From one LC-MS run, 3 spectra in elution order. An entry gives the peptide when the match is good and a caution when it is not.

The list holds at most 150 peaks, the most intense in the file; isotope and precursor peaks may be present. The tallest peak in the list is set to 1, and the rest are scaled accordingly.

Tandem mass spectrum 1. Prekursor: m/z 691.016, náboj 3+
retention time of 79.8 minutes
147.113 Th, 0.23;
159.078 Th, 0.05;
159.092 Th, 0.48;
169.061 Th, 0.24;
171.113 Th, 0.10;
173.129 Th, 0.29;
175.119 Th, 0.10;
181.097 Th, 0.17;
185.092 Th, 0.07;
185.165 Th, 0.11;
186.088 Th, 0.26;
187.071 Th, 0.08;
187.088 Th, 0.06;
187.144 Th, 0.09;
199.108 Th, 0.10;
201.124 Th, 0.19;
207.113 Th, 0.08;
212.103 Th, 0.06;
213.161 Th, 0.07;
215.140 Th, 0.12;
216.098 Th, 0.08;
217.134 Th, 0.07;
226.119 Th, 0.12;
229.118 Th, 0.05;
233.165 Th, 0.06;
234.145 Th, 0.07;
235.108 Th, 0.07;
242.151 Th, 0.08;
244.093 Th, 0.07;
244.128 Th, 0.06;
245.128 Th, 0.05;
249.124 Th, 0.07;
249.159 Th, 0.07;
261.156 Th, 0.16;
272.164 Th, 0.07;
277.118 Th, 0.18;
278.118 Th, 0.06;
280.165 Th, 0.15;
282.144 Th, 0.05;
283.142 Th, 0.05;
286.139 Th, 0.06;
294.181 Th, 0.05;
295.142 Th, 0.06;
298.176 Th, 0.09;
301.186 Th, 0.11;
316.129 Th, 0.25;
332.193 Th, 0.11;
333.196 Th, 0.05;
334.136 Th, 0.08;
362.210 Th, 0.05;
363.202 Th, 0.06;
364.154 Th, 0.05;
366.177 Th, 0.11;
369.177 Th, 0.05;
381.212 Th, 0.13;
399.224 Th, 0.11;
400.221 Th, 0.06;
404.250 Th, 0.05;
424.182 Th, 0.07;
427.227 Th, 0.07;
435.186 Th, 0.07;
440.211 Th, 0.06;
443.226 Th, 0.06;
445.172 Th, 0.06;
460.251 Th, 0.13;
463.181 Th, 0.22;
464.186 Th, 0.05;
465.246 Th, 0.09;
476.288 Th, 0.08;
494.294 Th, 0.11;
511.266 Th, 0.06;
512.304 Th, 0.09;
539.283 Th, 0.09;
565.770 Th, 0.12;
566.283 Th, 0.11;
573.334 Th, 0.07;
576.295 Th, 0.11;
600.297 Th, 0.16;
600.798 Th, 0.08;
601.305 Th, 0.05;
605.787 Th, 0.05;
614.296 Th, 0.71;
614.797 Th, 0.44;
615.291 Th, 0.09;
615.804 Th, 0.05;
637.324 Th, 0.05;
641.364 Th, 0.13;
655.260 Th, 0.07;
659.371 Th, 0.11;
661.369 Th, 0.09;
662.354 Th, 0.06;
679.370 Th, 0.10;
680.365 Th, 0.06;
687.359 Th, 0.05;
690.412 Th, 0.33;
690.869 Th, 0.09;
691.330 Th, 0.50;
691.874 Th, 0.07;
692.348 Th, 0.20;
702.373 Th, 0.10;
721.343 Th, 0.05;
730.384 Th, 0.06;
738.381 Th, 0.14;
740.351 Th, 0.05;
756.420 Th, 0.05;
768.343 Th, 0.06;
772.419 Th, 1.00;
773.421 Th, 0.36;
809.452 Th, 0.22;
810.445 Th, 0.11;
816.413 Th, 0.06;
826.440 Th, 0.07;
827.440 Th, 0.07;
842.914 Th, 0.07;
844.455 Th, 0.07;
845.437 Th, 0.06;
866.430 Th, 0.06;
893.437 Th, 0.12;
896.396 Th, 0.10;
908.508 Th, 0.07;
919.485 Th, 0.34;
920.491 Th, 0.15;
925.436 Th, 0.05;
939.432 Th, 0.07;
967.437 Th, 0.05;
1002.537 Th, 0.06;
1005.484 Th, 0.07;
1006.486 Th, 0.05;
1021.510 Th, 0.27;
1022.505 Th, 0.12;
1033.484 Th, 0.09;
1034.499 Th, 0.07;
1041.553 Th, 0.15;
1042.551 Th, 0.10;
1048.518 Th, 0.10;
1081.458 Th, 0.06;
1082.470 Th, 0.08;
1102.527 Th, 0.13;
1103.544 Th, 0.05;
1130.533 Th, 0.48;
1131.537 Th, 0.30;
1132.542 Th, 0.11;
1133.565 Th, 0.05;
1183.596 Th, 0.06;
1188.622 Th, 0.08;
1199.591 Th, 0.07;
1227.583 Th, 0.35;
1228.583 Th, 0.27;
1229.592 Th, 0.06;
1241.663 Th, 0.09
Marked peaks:
mz,ion
147.113,y1+
261.156,y2+
332.193,y3+
460.251,y4+
573.334,y5+
702.373,y6+
1033.484,y9+
1130.533,y10+
565.770,y10++
1227.583,y11+
614.296,y11++
186.088,b2+
283.142,b3+
844.455,b8+
244.128,y2-NH3+
443.226,y4-NH3+
605.787,y11-NH3++
169.061,b2-NH3+
366.177,b4-H2O+
465.246,b5-H2O+
679.370,b7-H2O+
680.365,b7-NH3+
826.440,b8-H2O+
280.165,internal PTV-H2O
282.144,internal PPS
298.176,internal PTV
362.210,internal TLF
399.224,internal PTVT
427.227,internal LQAN
512.304,internal PTVTL
655.260,internal PPSS[Formyl]EE
659.371,internal PTVTLF
333.196,y3+ isotope
614.797,y11++ isotope
827.440,b8-H2O+ isotope
1131.537,y10+ isotope
1132.542,y10+ 2nd isotope
1228.583,y11+ isotope
1229.592,y11+ 2nd isotope
Sequence: ANPTVTLFPPSS[Formyl]EELQANK
Certainty: possible, 45%
Alternatives: ANPTVTLFPPS[Formyl]SEELQANK (possible, 40%)
Localization is not certain.

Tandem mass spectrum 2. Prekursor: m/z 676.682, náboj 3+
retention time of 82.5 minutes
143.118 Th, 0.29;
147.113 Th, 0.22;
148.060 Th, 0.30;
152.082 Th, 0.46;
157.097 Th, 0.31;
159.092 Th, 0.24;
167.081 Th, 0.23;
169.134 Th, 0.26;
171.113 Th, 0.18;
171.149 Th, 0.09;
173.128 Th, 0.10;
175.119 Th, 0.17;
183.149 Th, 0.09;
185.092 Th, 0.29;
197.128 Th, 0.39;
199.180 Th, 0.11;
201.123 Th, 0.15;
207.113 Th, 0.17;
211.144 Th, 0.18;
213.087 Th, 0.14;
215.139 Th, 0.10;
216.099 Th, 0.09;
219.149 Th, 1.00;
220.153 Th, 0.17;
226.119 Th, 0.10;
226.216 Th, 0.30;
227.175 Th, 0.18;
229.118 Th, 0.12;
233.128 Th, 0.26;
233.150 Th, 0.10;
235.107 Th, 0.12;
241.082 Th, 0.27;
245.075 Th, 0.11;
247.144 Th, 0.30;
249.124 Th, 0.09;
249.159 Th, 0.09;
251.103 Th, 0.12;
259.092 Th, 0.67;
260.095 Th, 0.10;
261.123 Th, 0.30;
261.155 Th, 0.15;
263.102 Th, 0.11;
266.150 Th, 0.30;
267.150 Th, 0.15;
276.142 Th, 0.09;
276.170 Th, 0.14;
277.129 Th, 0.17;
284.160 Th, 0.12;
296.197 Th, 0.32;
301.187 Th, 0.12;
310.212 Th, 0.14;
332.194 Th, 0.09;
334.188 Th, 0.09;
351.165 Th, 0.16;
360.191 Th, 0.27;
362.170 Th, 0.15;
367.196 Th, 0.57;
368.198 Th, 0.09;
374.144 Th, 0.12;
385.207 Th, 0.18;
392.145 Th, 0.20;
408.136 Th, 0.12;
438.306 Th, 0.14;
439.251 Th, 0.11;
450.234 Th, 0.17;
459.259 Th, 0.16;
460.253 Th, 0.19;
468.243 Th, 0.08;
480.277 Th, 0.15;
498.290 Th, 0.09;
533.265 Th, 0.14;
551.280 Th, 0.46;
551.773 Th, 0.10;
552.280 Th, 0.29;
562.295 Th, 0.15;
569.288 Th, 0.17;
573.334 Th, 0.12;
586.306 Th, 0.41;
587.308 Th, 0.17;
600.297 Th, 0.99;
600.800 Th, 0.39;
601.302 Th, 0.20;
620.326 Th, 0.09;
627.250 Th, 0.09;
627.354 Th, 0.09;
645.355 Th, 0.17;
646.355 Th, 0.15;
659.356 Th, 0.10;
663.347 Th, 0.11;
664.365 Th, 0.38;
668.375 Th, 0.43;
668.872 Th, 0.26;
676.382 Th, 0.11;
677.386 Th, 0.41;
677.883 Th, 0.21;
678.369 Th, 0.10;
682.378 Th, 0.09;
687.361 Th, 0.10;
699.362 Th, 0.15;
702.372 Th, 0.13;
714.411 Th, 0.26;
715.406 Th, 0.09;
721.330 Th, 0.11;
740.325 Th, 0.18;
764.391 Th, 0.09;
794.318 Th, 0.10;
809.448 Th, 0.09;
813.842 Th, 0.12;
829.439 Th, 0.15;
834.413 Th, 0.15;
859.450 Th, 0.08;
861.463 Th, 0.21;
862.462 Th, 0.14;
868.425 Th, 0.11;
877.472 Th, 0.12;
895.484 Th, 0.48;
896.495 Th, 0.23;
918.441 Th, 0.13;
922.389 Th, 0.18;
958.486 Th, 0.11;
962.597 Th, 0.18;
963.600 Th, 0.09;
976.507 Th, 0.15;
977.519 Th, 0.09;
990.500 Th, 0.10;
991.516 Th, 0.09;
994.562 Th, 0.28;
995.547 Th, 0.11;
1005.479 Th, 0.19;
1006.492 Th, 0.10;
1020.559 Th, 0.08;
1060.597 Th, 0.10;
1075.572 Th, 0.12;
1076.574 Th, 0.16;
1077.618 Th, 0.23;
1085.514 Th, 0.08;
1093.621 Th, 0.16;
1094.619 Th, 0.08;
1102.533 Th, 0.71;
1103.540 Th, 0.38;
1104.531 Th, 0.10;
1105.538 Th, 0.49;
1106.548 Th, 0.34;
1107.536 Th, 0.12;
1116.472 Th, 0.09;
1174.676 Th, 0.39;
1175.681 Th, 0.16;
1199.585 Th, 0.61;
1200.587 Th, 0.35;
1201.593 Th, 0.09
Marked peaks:
mz,ion
147.113,y1+
261.155,y2+
332.194,y3+
460.253,y4+
573.334,y5+
702.372,y6+
918.441,y8+
1005.479,y9+
1102.533,y10+
551.773,y10++
1199.585,y11+
600.297,y11++
185.092,b2+
468.243,b5+
569.288,b6+
682.378,b7+
829.439,b8+
1085.514,y10-NH3+
167.081,b2-H2O+
351.165,b4-H2O+
450.234,b5-H2O+
551.280,b6-H2O+
664.365,b7-H2O+
157.097,a2+
266.150,internal PSV-H2O
284.160,internal PSV
385.207,internal PSVT
459.259,internal TLFP
498.290,internal PSVTL
645.355,internal PSVTLF
552.280,b6-H2O+ isotope
600.800,y11++ isotope
601.302,y11++ 2nd isotope
1103.540,y10+ isotope
1200.587,y11+ isotope
1201.593,y11+ 2nd isotope
Sequence: [Acetyl]-AAPSVTLFPPSSEELQANK
Certainty: likely, 75%

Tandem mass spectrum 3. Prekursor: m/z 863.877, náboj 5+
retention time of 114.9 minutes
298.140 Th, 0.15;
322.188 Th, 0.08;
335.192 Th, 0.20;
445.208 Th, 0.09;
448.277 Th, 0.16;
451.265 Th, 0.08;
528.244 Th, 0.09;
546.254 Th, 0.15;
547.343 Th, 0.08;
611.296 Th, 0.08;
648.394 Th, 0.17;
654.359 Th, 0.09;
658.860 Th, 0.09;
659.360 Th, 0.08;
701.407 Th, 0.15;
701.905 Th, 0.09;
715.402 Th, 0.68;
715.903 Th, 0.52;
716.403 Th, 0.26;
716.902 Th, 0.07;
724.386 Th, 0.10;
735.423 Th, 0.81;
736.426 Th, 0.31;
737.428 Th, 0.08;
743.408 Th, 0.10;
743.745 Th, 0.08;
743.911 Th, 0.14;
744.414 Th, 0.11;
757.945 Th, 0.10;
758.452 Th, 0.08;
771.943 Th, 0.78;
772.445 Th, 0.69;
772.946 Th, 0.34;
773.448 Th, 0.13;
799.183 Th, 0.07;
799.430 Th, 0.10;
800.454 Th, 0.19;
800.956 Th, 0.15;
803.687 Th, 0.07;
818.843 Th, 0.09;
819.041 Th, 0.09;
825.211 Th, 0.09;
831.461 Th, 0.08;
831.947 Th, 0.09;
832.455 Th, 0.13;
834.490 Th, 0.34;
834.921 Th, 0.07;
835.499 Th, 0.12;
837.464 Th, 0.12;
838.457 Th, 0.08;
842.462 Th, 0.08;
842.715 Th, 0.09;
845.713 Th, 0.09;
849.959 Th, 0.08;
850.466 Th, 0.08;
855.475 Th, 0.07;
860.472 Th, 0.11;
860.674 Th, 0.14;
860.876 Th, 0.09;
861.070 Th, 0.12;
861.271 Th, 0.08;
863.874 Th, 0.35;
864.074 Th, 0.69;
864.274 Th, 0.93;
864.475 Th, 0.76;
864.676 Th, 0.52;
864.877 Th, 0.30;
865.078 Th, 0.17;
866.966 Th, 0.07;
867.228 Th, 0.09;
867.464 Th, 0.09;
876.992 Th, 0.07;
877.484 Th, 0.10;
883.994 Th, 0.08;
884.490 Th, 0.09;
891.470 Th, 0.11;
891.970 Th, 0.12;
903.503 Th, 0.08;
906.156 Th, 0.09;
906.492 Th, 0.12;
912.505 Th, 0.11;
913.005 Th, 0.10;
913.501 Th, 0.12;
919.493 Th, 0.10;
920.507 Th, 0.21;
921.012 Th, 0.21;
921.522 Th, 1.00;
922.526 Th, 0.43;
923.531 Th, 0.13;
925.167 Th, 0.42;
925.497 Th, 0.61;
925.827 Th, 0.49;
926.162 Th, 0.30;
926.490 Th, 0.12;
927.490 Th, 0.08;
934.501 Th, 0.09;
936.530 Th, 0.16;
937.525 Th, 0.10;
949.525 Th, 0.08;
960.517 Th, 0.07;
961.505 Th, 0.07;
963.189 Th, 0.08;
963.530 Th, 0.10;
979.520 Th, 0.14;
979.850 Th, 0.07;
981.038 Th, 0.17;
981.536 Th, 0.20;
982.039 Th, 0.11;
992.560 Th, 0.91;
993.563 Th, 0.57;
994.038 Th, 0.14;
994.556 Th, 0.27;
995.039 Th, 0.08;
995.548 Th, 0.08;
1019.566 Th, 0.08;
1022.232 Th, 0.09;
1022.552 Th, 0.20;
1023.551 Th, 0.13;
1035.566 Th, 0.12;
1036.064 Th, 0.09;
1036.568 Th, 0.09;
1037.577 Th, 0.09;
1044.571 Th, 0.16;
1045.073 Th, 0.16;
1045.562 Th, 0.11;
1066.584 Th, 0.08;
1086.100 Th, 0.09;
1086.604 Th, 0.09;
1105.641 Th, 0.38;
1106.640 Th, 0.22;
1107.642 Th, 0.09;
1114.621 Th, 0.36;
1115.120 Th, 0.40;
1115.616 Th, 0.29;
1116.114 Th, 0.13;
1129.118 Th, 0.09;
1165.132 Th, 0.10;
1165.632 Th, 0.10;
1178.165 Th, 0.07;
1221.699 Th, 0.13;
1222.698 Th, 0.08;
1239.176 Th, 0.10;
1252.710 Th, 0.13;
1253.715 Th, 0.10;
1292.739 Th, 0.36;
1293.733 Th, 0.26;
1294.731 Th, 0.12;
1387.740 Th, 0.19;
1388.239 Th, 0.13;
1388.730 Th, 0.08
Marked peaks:
mz,ion
335.192,y3+
448.277,y4+
547.343,y5+
648.394,y6+
735.423,y7+
834.490,y8+
921.522,y9+
992.560,y10+
1105.641,y11+
1252.710,y12+
876.992,y16++
912.505,y17++
981.038,y18++
654.359,y18+++
1114.621,y21++
743.408,y21+++
1165.132,y22++
925.167,y26+++
451.265,b4+
611.296,b5+
724.386,b6+
837.464,b7+
936.530,b8+
1037.577,b9+
1221.699,b11+
1292.739,b12+
715.402,b13++
771.943,b14++
920.507,b17++
994.038,b18++
1044.571,b19++
831.461,b23+++
903.503,y9-H2O+
1019.566,b9-H2O+
1035.566,b19-H2O++
860.472,precursor-NH3^5
863.874,precursor^5
298.140,internal PAE
322.188,internal AHL
445.208,internal PAEF
546.254,internal PAEFT
715.903,b13++ isotope
716.403,b13++ 2nd isotope
716.902,b13++ 3rd isotope
736.426,y7+ isotope
737.428,y7+ 2nd isotope
743.745,y21+++ isotope
772.445,b14++ isotope
772.946,b14++ 2nd isotope
773.448,b14++ 3rd isotope
835.499,y8+ isotope
860.674,precursor-NH3^5 isotope
860.876,precursor-NH3^5 2nd isotope
861.070,precursor-NH3^5 3rd isotope
864.074,precursor^5 isotope
864.274,precursor^5 2nd isotope
864.475,precursor^5 3rd isotope
913.005,y17++ isotope
913.501,y17++ 2nd isotope
921.012,b17++ isotope
922.526,y9+ isotope
923.531,y9+ 2nd isotope
925.497,y26+++ isotope
925.827,y26+++ 2nd isotope
926.162,y26+++ 3rd isotope
937.525,b8+ isotope
981.536,y18++ isotope
982.039,y18++ 2nd isotope
993.563,y10+ isotope
1036.064,b19-H2O++ isotope
1036.568,b19-H2O++ 2nd isotope
1045.073,b19++ isotope
1106.640,y11+ isotope
1107.642,y11+ 2nd isotope
1115.120,y21++ isotope
1115.616,y21++ 2nd isotope
1116.114,y21++ 3rd isotope
1165.632,y22++ isotope
1222.698,b11+ isotope
1253.715,y12+ isotope
1293.733,b12+ isotope
1294.731,b12+ 2nd isotope
Sequence: LLSHC[Carbamidomethyl]LLVTLAAHLPAEFTPAVHASLDK[Carbamidomethyl]FLASVSTVLTSK
Certainty: unlikely, 35%
Alternatives: LLSHC[Carbamidomethyl]LLVTLAAHLPAEFTPAVHASLD[Carbamidomethyl]KFLASVSTVLTSK (unlikely, 20%); LLSHC[Carbamidomethyl]LLVTLAAHLPAEFTPAVH[Carbamidomethyl]ASLDKFLASVSTVLTSK (unlikely, 15%)
Localization is not certain.

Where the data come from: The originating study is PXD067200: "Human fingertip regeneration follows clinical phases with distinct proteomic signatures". The sample under study is from Homo sapiens. Conditions of this sample: material: wound fluid; clinical group: fingertip amputation wound; treatment: silicone finger cap. Proteins were cut into peptides with trypsin. MS/MS acquired on Q Exactive HF.